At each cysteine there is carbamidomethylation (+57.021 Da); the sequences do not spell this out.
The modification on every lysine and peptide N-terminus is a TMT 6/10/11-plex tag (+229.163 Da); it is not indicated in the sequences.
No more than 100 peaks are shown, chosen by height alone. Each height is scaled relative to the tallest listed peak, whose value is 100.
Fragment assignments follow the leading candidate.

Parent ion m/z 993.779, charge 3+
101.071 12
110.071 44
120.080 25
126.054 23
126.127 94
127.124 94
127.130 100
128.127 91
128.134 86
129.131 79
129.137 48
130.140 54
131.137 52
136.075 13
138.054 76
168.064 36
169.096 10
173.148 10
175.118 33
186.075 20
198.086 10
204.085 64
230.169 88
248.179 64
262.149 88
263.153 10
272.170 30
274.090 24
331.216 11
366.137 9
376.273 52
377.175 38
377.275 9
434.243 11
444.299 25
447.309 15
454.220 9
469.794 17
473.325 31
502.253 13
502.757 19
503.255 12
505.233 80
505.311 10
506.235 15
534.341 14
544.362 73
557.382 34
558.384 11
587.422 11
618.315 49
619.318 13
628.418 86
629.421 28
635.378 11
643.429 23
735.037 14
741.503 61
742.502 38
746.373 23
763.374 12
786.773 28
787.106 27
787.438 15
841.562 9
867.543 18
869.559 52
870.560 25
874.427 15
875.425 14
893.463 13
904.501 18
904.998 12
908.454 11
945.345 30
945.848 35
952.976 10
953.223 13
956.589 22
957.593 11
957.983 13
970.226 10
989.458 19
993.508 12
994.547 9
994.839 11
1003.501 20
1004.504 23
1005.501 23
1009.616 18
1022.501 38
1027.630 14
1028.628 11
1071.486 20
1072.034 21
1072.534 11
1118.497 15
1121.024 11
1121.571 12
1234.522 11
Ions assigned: y_1 at 175.118, y_2 at 262.149, y_3 at 377.175, y_4 at 505.233, y_5 at 618.315, y_6 at 746.373, y_7 at 874.427, y_8 at 989.458, y_9 at 1118.497, b_1 at 331.216, b_2 at 444.299, b_3 at 557.382, b_4 at 628.418, b_5 at 741.503, b_6 at 869.559, b_7 at 956.589, b_8 at 1027.630, b_8-18 at 1009.616, a_6 at 841.562, immonium Q at 101.071, cleaved tag at 230.169, reporter at 126.127, reporter at 127.124, reporter at 127.130, reporter at 128.127, reporter at 128.134, reporter at 129.131, reporter at 129.137, reporter at 130.140, reporter at 131.137, y_2 iso1 at 263.153, y_4 iso1 at 506.235, b_3 iso1 at 558.384, y_5 iso1 at 619.318, b_4 iso1 at 629.421, b_5 iso1 at 742.502, b_6 iso1 at 870.560, y_7 iso1 at 875.425, b_7 iso1 at 957.593, b_8 iso1 at 1028.628
Peptide: TLLAIQSAM[Oxidation]M[Oxidation]ES[Phospho]EDEDQQIQDSR
Estimated confidence: moderate, 70%
Could also be: TLLAIQS[Phospho]AM[Oxidation]M[Oxidation]ESEDEDQQIQDSR (very low, 25%)
Too few site-determining ions to place the modification firmly.
Source protein: DNA excision repair protein ERCC-5 (ercc5, A0AC58JFY0)
Observed mass: 2978.315 Da

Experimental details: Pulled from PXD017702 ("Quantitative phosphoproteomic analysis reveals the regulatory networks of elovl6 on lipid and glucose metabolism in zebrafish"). In terms of species, the sample is from Danio rerio. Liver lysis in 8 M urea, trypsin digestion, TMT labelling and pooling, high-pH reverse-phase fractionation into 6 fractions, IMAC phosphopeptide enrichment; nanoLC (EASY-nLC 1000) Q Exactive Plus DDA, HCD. Sample conditions: material: liver; extract: IMAC phosphopeptide enrichment; tmt mix: wild type and elovl6 knockout livers. The digest was prepared with trypsin. Fragmentation by HCD; spectra measured on Q Exactive Plus.